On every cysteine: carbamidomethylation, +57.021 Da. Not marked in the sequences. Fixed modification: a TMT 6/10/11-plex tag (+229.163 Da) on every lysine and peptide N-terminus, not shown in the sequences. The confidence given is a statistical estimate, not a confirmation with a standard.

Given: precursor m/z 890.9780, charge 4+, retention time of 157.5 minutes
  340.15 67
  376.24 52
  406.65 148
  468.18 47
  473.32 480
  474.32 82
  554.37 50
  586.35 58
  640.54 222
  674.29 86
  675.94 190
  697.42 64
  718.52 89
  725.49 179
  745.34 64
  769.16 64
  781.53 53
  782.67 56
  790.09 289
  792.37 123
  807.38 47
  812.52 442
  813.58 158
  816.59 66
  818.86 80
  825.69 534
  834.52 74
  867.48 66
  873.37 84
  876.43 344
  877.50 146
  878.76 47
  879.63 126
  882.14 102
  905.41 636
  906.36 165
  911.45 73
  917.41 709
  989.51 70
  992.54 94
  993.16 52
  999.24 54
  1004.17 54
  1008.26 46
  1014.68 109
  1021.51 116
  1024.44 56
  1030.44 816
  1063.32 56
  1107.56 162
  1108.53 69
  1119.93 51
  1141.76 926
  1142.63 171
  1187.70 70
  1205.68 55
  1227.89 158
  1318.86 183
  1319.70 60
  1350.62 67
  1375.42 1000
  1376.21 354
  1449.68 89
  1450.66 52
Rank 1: LPEQPVDVPSEIADSSMTRPQELPELPK
Reliability: 99%
Chemical formula: C151[13C]8H260N36[15N]2O51S | Calculated mass: 3559.8849 Da | Precursor mass error: -0.6 ppm | Cleavages seen: 11 of 27 | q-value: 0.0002 | Taxon: Homo sapiens | Observed mass: 3559.883 Da | Residues whose order the peaks leave open: L1-V8, P9-I12, A13-S16, P20-E22, P24-E25
Marked peaks: 376.24 y_1, 473.32 y_2, 586.35 y_3, 812.52 y_5, 406.65 y_5++, 640.54 y_9++, 718.52 y_10++, 769.16 y_11++, 834.52 y_12++, 1014.68 y_16++, 1227.89 y_20++, 818.86 y_20+++, 1107.56 b_8, 1141.76 b_19++, 1318.86 b_22++, 1375.42 b_23++, 876.43 b_6-NH3, 1187.70 b_9-NH3, 1004.17 b_17-H2O++, 474.32 y_2 M+1, 813.58 y_5 M+1, 877.50 b_6-NH3 M+1, 1108.53 b_8 M+1

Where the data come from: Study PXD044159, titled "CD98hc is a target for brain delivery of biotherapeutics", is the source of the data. The origin of the sample is Homo sapiens. The digestion used trypsin. How were the spectra acquired? On Orbitrap Fusion, using CID. Fragment masses are of low resolution, good to about 0.5 m/z.